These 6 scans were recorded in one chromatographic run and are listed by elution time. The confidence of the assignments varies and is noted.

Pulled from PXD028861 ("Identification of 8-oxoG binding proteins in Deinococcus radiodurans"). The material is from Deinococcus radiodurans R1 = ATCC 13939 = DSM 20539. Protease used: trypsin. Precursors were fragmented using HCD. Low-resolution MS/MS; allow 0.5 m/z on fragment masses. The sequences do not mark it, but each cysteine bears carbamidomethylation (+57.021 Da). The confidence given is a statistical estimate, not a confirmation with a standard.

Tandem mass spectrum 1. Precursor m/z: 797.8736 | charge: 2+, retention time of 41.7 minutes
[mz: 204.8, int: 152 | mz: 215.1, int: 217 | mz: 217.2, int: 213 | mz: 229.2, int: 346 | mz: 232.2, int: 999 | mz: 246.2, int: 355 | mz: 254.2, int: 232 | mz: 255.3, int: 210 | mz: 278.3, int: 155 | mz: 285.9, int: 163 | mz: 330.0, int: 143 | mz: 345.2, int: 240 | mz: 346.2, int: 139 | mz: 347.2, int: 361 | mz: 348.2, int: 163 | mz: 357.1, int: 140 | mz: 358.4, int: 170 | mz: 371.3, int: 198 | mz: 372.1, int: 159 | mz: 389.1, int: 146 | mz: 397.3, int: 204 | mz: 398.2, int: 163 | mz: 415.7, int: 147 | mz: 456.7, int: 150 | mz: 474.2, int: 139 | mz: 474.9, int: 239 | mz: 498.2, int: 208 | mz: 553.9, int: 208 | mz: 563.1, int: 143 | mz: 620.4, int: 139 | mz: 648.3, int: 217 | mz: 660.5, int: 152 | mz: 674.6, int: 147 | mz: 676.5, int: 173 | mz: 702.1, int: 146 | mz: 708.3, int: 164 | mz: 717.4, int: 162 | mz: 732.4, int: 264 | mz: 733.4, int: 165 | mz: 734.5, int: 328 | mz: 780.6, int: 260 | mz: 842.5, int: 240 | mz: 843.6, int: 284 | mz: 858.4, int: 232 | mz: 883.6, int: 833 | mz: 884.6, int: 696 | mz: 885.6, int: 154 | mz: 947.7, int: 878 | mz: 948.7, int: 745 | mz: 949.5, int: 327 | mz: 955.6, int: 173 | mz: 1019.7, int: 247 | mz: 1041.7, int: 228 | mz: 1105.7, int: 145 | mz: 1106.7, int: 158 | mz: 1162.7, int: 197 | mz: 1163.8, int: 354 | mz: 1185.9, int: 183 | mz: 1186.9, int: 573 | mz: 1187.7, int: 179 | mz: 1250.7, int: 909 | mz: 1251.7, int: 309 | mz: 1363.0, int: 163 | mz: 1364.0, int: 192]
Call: ACISGSAPLM(+15.99)QDTAR as its M+1 isotope
Match confidence: 0.98
Runners-up: nothing close
Identified fragments:
[mz: 204.8, int: 152 [none] | mz: 215.1, int: 217 [none] | mz: 217.2, int: 213 [none] | mz: 229.2, int: 346 [y2-NH3] | mz: 232.2, int: 999 [b2] | mz: 246.2, int: 355 [y2] | mz: 254.2, int: 232 [none] | mz: 255.3, int: 210 [none] | mz: 278.3, int: 155 [none] | mz: 285.9, int: 163 [none] | mz: 330.0, int: 143 [none] | mz: 345.2, int: 240 [b3] | mz: 346.2, int: 139 [none] | mz: 347.2, int: 361 [y3] | mz: 348.2, int: 163 [none] | mz: 357.1, int: 140 [none] | mz: 358.4, int: 170 [none] | mz: 371.3, int: 198 [none] | mz: 372.1, int: 159 [none] | mz: 389.1, int: 146 [none] | mz: 397.3, int: 204 [none] | mz: 398.2, int: 163 [none] | mz: 415.7, int: 147 [none] | mz: 456.7, int: 150 [none] | mz: 474.2, int: 139 [y8++] | mz: 474.9, int: 239 [none] | mz: 498.2, int: 208 [none] | mz: 553.9, int: 208 [none] | mz: 563.1, int: 143 [none] | mz: 620.4, int: 139 [none] | mz: 648.3, int: 217 [none] | mz: 660.5, int: 152 [none] | mz: 674.6, int: 147 [none] | mz: 676.5, int: 173 [none] | mz: 702.1, int: 146 [none] | mz: 708.3, int: 164 [none] | mz: 717.4, int: 162 [none] | mz: 732.4, int: 264 [none] | mz: 733.4, int: 165 [none] | mz: 734.5, int: 328 [none] | mz: 780.6, int: 260 [none] | mz: 842.5, int: 240 [none] | mz: 843.6, int: 284 [none] | mz: 858.4, int: 232 [none] | mz: 883.6, int: 833 [none] | mz: 884.6, int: 696 [none] | mz: 885.6, int: 154 [none] | mz: 947.7, int: 878 [y8] | mz: 948.7, int: 745 [none] | mz: 949.5, int: 327 [none] | mz: 955.6, int: 173 [none] | mz: 1019.7, int: 247 [none] | mz: 1041.7, int: 228 [none] | mz: 1105.7, int: 145 [none] | mz: 1106.7, int: 158 [none] | mz: 1162.7, int: 197 [y11] | mz: 1163.8, int: 354 [none] | mz: 1185.9, int: 183 [none] | mz: 1186.9, int: 573 [none] | mz: 1187.7, int: 179 [none] | mz: 1250.7, int: 909 [none] | mz: 1251.7, int: 309 [none] | mz: 1363.0, int: 163 [none] | mz: 1364.0, int: 192 [none]]

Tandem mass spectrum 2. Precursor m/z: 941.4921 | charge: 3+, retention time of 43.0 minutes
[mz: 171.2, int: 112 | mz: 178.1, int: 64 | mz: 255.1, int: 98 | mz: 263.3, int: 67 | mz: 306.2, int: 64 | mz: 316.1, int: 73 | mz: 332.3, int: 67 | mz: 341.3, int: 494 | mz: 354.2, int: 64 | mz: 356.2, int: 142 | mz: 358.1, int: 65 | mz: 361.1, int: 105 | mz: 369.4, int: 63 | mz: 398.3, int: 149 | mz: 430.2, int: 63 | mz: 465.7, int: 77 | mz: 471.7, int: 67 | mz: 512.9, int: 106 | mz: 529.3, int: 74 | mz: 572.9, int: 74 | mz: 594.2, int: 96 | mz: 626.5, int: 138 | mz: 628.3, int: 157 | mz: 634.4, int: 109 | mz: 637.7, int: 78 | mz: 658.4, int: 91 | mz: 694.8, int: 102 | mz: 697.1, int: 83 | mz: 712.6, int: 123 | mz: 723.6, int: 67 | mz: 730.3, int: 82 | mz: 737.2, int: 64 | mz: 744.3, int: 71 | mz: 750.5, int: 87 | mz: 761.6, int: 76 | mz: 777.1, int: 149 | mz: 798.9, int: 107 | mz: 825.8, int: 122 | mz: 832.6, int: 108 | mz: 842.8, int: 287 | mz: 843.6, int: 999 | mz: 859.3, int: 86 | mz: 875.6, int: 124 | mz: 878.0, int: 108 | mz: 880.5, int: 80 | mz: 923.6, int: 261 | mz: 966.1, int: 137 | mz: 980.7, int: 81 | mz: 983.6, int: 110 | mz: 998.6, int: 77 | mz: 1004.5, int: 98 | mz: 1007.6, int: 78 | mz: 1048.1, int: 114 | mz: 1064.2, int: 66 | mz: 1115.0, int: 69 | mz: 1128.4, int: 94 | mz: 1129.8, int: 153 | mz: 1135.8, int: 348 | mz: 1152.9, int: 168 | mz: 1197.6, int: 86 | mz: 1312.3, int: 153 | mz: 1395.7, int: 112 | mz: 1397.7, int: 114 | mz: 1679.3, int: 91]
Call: TPPQQPQNPRPGQVTNTTATPTPAPPK as its M+1 isotope
Match confidence: 0.80
Runners-up: nothing close
Identified fragments:
[mz: 171.2, int: 112 [a2 or y3++] | mz: 178.1, int: 64 [none] | mz: 255.1, int: 98 [y5++] | mz: 263.3, int: 67 [none] | mz: 306.2, int: 64 [none] | mz: 316.1, int: 73 [none] | mz: 332.3, int: 67 [none] | mz: 341.3, int: 494 [y3] | mz: 354.2, int: 64 [y7++] | mz: 356.2, int: 142 [none] | mz: 358.1, int: 65 [none] | mz: 361.1, int: 105 [none] | mz: 369.4, int: 63 [none] | mz: 398.3, int: 149 [none] | mz: 430.2, int: 63 [none] | mz: 465.7, int: 77 [none] | mz: 471.7, int: 67 [none] | mz: 512.9, int: 106 [none] | mz: 529.3, int: 74 [none] | mz: 572.9, int: 74 [b10++] | mz: 594.2, int: 96 [none] | mz: 626.5, int: 138 [none] | mz: 628.3, int: 157 [none] | mz: 634.4, int: 109 [none] | mz: 637.7, int: 78 [none] | mz: 658.4, int: 91 [none] | mz: 694.8, int: 102 [none] | mz: 697.1, int: 83 [none] | mz: 712.6, int: 123 [none] | mz: 723.6, int: 67 [none] | mz: 730.3, int: 82 [none] | mz: 737.2, int: 64 [none] | mz: 744.3, int: 71 [none] | mz: 750.5, int: 87 [none] | mz: 761.6, int: 76 [none] | mz: 777.1, int: 149 [none] | mz: 798.9, int: 107 [none] | mz: 825.8, int: 122 [none] | mz: 832.6, int: 108 [none] | mz: 842.8, int: 287 [y24+++] | mz: 843.6, int: 999 [none] | mz: 859.3, int: 86 [none] | mz: 875.6, int: 124 [y25+++] | mz: 878.0, int: 108 [none] | mz: 880.5, int: 80 [none] | mz: 923.6, int: 261 [none] | mz: 966.1, int: 137 [y19++] | mz: 980.7, int: 81 [y10] | mz: 983.6, int: 110 [none] | mz: 998.6, int: 77 [b19-H2O++] | mz: 1004.5, int: 98 [none] | mz: 1007.6, int: 78 [b19++] | mz: 1048.1, int: 114 [none] | mz: 1064.2, int: 66 [none] | mz: 1115.0, int: 69 [none] | mz: 1128.4, int: 94 [none] | mz: 1129.8, int: 153 [none] | mz: 1135.8, int: 348 [y22++] | mz: 1152.9, int: 168 [none] | mz: 1197.6, int: 86 [none] | mz: 1312.3, int: 153 [y25++] | mz: 1395.7, int: 112 [y14] | mz: 1397.7, int: 114 [none] | mz: 1679.3, int: 91 [none]]

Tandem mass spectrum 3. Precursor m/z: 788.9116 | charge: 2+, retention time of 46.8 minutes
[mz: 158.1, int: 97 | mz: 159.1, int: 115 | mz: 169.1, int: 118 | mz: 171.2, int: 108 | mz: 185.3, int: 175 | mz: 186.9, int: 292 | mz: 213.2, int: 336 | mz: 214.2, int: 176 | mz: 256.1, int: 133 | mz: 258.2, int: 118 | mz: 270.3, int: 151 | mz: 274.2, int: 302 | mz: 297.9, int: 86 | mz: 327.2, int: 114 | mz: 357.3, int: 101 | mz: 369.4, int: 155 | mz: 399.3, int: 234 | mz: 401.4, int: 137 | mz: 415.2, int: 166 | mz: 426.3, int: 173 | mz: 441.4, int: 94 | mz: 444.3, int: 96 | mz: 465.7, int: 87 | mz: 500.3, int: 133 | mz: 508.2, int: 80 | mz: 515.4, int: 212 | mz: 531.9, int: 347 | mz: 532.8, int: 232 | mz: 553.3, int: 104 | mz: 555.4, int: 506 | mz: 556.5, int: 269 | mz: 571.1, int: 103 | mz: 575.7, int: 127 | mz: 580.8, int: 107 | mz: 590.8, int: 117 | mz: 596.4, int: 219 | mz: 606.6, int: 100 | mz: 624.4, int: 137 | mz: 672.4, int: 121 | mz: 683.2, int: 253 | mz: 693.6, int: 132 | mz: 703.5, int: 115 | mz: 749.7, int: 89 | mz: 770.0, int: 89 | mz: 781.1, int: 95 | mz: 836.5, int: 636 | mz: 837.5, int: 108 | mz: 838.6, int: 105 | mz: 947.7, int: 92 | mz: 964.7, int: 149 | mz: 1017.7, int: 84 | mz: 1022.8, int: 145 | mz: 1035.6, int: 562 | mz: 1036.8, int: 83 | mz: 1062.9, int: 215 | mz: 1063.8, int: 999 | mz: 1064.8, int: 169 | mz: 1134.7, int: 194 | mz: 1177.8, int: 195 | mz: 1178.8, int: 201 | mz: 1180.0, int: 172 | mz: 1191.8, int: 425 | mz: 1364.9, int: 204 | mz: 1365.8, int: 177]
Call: VLGEDPESGHPVLAR as its M+1 isotope
Match confidence: 0.99
Runners-up: nothing close
Identified fragments:
[mz: 158.1, int: 97 [none] | mz: 159.1, int: 115 [none] | mz: 169.1, int: 118 [none] | mz: 171.2, int: 108 [none] | mz: 185.3, int: 175 [a2] | mz: 186.9, int: 292 [none] | mz: 213.2, int: 336 [b2] | mz: 214.2, int: 176 [none] | mz: 256.1, int: 133 [none] | mz: 258.2, int: 118 [none] | mz: 270.3, int: 151 [b3] | mz: 274.2, int: 302 [none] | mz: 297.9, int: 86 [none] | mz: 327.2, int: 114 [none] | mz: 357.3, int: 101 [none] | mz: 369.4, int: 155 [none] | mz: 399.3, int: 234 [b4] | mz: 401.4, int: 137 [none] | mz: 415.2, int: 166 [none] | mz: 426.3, int: 173 [none] | mz: 441.4, int: 94 [none] | mz: 444.3, int: 96 [none] | mz: 465.7, int: 87 [none] | mz: 500.3, int: 133 [none] | mz: 508.2, int: 80 [none] | mz: 515.4, int: 212 [none] | mz: 531.9, int: 347 [y10++] | mz: 532.8, int: 232 [none] | mz: 553.3, int: 104 [none] | mz: 555.4, int: 506 [y5] | mz: 556.5, int: 269 [none] | mz: 571.1, int: 103 [none] | mz: 575.7, int: 127 [none] | mz: 580.8, int: 107 [none] | mz: 590.8, int: 117 [none] | mz: 596.4, int: 219 [none] | mz: 606.6, int: 100 [none] | mz: 624.4, int: 137 [none] | mz: 672.4, int: 121 [none] | mz: 683.2, int: 253 [none] | mz: 693.6, int: 132 [none] | mz: 703.5, int: 115 [none] | mz: 749.7, int: 89 [none] | mz: 770.0, int: 89 [none] | mz: 781.1, int: 95 [none] | mz: 836.5, int: 636 [y8] | mz: 837.5, int: 108 [y8 isotope] | mz: 838.6, int: 105 [none] | mz: 947.7, int: 92 [none] | mz: 964.7, int: 149 [none] | mz: 1017.7, int: 84 [none] | mz: 1022.8, int: 145 [none] | mz: 1035.6, int: 562 [none] | mz: 1036.8, int: 83 [none] | mz: 1062.9, int: 215 [none] | mz: 1063.8, int: 999 [none] | mz: 1064.8, int: 169 [none] | mz: 1134.7, int: 194 [none] | mz: 1177.8, int: 195 [y11] | mz: 1178.8, int: 201 [none] | mz: 1180.0, int: 172 [none] | mz: 1191.8, int: 425 [none] | mz: 1364.9, int: 204 [none] | mz: 1365.8, int: 177 [none]]

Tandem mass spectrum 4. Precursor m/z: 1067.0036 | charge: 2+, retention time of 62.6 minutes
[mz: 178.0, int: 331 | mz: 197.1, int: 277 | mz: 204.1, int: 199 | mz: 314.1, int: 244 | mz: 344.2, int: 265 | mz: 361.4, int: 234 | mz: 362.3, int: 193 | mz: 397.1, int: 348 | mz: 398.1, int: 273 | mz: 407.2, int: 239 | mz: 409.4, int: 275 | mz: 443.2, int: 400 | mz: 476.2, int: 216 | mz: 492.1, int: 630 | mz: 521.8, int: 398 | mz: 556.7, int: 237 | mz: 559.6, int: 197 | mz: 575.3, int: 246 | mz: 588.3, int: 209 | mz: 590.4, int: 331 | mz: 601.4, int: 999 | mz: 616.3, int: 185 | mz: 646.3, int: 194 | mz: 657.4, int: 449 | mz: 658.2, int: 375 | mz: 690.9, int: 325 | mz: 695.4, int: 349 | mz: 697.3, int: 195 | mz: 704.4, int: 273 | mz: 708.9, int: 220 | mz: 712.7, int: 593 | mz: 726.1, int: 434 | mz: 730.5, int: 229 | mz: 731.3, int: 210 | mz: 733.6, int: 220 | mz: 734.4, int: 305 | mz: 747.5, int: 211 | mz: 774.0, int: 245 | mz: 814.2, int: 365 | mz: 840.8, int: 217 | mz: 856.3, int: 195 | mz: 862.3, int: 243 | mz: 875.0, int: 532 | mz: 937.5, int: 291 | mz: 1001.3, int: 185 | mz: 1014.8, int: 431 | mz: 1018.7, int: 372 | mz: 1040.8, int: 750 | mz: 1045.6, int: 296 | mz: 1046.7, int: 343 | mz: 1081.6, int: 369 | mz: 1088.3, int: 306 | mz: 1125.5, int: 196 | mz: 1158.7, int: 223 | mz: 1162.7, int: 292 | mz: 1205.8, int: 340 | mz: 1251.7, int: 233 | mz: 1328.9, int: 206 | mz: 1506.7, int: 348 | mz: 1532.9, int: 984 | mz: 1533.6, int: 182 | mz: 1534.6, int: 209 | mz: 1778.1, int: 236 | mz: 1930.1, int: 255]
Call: KLNEGDEVEFEIEPGQN(+0.98)GK
Match confidence: 0.30
Runners-up: nothing close
Identified fragments:
[mz: 178.0, int: 331 [none] | mz: 197.1, int: 277 [none] | mz: 204.1, int: 199 [y2] | mz: 314.1, int: 244 [none] | mz: 344.2, int: 265 [none] | mz: 361.4, int: 234 [none] | mz: 362.3, int: 193 [none] | mz: 397.1, int: 348 [none] | mz: 398.1, int: 273 [none] | mz: 407.2, int: 239 [none] | mz: 409.4, int: 275 [none] | mz: 443.2, int: 400 [none] | mz: 476.2, int: 216 [none] | mz: 492.1, int: 630 [none] | mz: 521.8, int: 398 [none] | mz: 556.7, int: 237 [none] | mz: 559.6, int: 197 [none] | mz: 575.3, int: 246 [none] | mz: 588.3, int: 209 [none] | mz: 590.4, int: 331 [none] | mz: 601.4, int: 999 [y6] | mz: 616.3, int: 185 [none] | mz: 646.3, int: 194 [none] | mz: 657.4, int: 449 [b6] | mz: 658.2, int: 375 [none] | mz: 690.9, int: 325 [none] | mz: 695.4, int: 349 [none] | mz: 697.3, int: 195 [none] | mz: 704.4, int: 273 [none] | mz: 708.9, int: 220 [none] | mz: 712.7, int: 593 [none] | mz: 726.1, int: 434 [none] | mz: 730.5, int: 229 [y7] | mz: 731.3, int: 210 [none] | mz: 733.6, int: 220 [none] | mz: 734.4, int: 305 [none] | mz: 747.5, int: 211 [none] | mz: 774.0, int: 245 [none] | mz: 814.2, int: 365 [none] | mz: 840.8, int: 217 [none] | mz: 856.3, int: 195 [none] | mz: 862.3, int: 243 [none] | mz: 875.0, int: 532 [none] | mz: 937.5, int: 291 [none] | mz: 1001.3, int: 185 [none] | mz: 1014.8, int: 431 [b9] | mz: 1018.7, int: 372 [none] | mz: 1040.8, int: 750 [none] | mz: 1045.6, int: 296 [none] | mz: 1046.7, int: 343 [none] | mz: 1081.6, int: 369 [none] | mz: 1088.3, int: 306 [none] | mz: 1125.5, int: 196 [none] | mz: 1158.7, int: 223 [none] | mz: 1162.7, int: 292 [none] | mz: 1205.8, int: 340 [none] | mz: 1251.7, int: 233 [none] | mz: 1328.9, int: 206 [none] | mz: 1506.7, int: 348 [none] | mz: 1532.9, int: 984 [b13] | mz: 1533.6, int: 182 [none] | mz: 1534.6, int: 209 [none] | mz: 1778.1, int: 236 [y16] | mz: 1930.1, int: 255 [b17]]

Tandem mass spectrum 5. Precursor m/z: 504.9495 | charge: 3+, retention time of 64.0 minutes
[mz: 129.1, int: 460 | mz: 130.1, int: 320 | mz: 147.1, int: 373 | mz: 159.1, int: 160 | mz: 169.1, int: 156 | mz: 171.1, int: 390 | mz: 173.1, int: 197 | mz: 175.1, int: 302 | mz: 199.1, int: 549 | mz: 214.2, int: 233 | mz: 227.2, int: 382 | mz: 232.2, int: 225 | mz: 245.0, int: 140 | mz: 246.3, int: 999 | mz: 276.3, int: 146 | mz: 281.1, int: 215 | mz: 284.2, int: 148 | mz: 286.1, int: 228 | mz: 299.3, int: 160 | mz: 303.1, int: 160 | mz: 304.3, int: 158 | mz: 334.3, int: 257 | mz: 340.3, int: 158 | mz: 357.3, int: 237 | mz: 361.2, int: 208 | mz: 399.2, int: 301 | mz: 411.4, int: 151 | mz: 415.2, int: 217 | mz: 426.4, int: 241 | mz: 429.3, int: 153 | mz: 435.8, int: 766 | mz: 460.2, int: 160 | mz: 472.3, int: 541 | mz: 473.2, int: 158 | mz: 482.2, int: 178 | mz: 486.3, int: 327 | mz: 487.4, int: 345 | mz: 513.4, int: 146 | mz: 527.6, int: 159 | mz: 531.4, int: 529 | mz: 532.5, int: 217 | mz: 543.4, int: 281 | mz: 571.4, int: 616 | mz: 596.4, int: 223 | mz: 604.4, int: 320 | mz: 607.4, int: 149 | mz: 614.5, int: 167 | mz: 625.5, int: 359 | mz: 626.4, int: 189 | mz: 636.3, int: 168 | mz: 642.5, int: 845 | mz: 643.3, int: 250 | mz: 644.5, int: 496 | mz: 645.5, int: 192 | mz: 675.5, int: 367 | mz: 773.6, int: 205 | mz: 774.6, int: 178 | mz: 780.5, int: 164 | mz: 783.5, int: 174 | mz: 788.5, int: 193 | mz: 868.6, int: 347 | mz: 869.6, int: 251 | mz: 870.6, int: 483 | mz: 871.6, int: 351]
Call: KVEDVAPELGLDVK as its M+1 isotope
Match confidence: 0.99
Runners-up: nothing close
Identified fragments:
[mz: 129.1, int: 460 [none] | mz: 130.1, int: 320 [none] | mz: 147.1, int: 373 [y1] | mz: 159.1, int: 160 [none] | mz: 169.1, int: 156 [none] | mz: 171.1, int: 390 [none] | mz: 173.1, int: 197 [none] | mz: 175.1, int: 302 [none] | mz: 199.1, int: 549 [none] | mz: 214.2, int: 233 [none] | mz: 227.2, int: 382 [none] | mz: 232.2, int: 225 [none] | mz: 245.0, int: 140 [none] | mz: 246.3, int: 999 [y2] | mz: 276.3, int: 146 [none] | mz: 281.1, int: 215 [none] | mz: 284.2, int: 148 [none] | mz: 286.1, int: 228 [none] | mz: 299.3, int: 160 [none] | mz: 303.1, int: 160 [none] | mz: 304.3, int: 158 [none] | mz: 334.3, int: 257 [none] | mz: 340.3, int: 158 [b3-NH3] | mz: 357.3, int: 237 [b3] | mz: 361.2, int: 208 [y3 or b7-H2O++] | mz: 399.2, int: 301 [none] | mz: 411.4, int: 151 [none] | mz: 415.2, int: 217 [none] | mz: 426.4, int: 241 [none] | mz: 429.3, int: 153 [none] | mz: 435.8, int: 766 [y8++] | mz: 460.2, int: 160 [none] | mz: 472.3, int: 541 [b4] | mz: 473.2, int: 158 [b4 isotope] | mz: 482.2, int: 178 [none] | mz: 486.3, int: 327 [none] | mz: 487.4, int: 345 [none] | mz: 513.4, int: 146 [y5-H2O] | mz: 527.6, int: 159 [none] | mz: 531.4, int: 529 [y5] | mz: 532.5, int: 217 [y5 isotope] | mz: 543.4, int: 281 [a5] | mz: 571.4, int: 616 [b5] | mz: 596.4, int: 223 [none] | mz: 604.4, int: 320 [none] | mz: 607.4, int: 149 [none] | mz: 614.5, int: 167 [a6] | mz: 625.5, int: 359 [none] | mz: 626.4, int: 189 [none] | mz: 636.3, int: 168 [none] | mz: 642.5, int: 845 [b6] | mz: 643.3, int: 250 [b6 isotope] | mz: 644.5, int: 496 [y6] | mz: 645.5, int: 192 [y6 isotope] | mz: 675.5, int: 367 [none] | mz: 773.6, int: 205 [y7] | mz: 774.6, int: 178 [none] | mz: 780.5, int: 164 [none] | mz: 783.5, int: 174 [none] | mz: 788.5, int: 193 [none] | mz: 868.6, int: 347 [b8] | mz: 869.6, int: 251 [none] | mz: 870.6, int: 483 [y8] | mz: 871.6, int: 351 [none]]

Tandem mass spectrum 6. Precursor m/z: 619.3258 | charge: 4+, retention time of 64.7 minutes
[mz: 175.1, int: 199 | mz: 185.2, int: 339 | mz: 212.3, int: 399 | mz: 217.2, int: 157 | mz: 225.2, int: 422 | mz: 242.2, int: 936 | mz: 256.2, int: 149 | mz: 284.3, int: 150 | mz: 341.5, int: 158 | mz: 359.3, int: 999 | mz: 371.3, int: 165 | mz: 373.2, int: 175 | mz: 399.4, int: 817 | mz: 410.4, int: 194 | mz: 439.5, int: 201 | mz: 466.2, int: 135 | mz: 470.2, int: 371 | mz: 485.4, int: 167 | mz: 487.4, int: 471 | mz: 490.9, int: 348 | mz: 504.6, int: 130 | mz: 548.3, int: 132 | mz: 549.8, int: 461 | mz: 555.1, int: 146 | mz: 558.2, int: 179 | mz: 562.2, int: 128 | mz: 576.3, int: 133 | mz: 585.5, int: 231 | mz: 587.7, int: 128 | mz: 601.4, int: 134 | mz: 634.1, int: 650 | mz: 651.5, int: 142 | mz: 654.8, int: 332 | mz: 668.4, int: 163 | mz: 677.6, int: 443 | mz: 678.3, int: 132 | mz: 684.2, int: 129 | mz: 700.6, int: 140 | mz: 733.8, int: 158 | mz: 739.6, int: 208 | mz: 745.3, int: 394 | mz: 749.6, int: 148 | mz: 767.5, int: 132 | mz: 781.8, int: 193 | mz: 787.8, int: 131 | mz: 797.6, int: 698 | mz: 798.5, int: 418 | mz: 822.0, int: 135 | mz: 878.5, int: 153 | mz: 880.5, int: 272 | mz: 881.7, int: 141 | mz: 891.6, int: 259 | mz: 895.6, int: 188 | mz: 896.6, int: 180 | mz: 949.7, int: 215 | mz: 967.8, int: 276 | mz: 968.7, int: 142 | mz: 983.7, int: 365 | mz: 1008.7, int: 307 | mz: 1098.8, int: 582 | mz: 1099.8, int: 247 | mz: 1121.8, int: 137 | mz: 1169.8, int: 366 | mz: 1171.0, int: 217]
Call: IQMLASHNLLSPAN(+0.98)GEPNVKPSR
Match confidence: 0.90
Runners-up: nothing close
Identified fragments:
[mz: 175.1, int: 199 [y1] | mz: 185.2, int: 339 [none] | mz: 212.3, int: 399 [none] | mz: 217.2, int: 157 [none] | mz: 225.2, int: 422 [none] | mz: 242.2, int: 936 [b2] | mz: 256.2, int: 149 [none] | mz: 284.3, int: 150 [none] | mz: 341.5, int: 158 [none] | mz: 359.3, int: 999 [y3] | mz: 371.3, int: 165 [none] | mz: 373.2, int: 175 [b3] | mz: 399.4, int: 817 [y7++] | mz: 410.4, int: 194 [none] | mz: 439.5, int: 201 [none] | mz: 466.2, int: 135 [none] | mz: 470.2, int: 371 [none] | mz: 485.4, int: 167 [none] | mz: 487.4, int: 471 [y4] | mz: 490.9, int: 348 [none] | mz: 504.6, int: 130 [none] | mz: 548.3, int: 132 [none] | mz: 549.8, int: 461 [none] | mz: 555.1, int: 146 [none] | mz: 558.2, int: 179 [none] | mz: 562.2, int: 128 [none] | mz: 576.3, int: 133 [none] | mz: 585.5, int: 231 [y11++] | mz: 587.7, int: 128 [none] | mz: 601.4, int: 134 [none] | mz: 634.1, int: 650 [y12++] | mz: 651.5, int: 142 [none] | mz: 654.8, int: 332 [none] | mz: 668.4, int: 163 [none] | mz: 677.6, int: 443 [y13++] | mz: 678.3, int: 132 [none] | mz: 684.2, int: 129 [none] | mz: 700.6, int: 140 [y6] | mz: 733.8, int: 158 [none] | mz: 739.6, int: 208 [none] | mz: 745.3, int: 394 [y21+++] | mz: 749.6, int: 148 [none] | mz: 767.5, int: 132 [none] | mz: 781.8, int: 193 [none] | mz: 787.8, int: 131 [none] | mz: 797.6, int: 698 [y7] | mz: 798.5, int: 418 [y7 isotope] | mz: 822.0, int: 135 [none] | mz: 878.5, int: 153 [b8-NH3] | mz: 880.5, int: 272 [none] | mz: 881.7, int: 141 [none] | mz: 891.6, int: 259 [none] | mz: 895.6, int: 188 [b8] | mz: 896.6, int: 180 [none] | mz: 949.7, int: 215 [none] | mz: 967.8, int: 276 [none] | mz: 968.7, int: 142 [none] | mz: 983.7, int: 365 [y9] | mz: 1008.7, int: 307 [b9] | mz: 1098.8, int: 582 [y10] | mz: 1099.8, int: 247 [y10 isotope] | mz: 1121.8, int: 137 [b10] | mz: 1169.8, int: 366 [y11] | mz: 1171.0, int: 217 [y11 isotope]]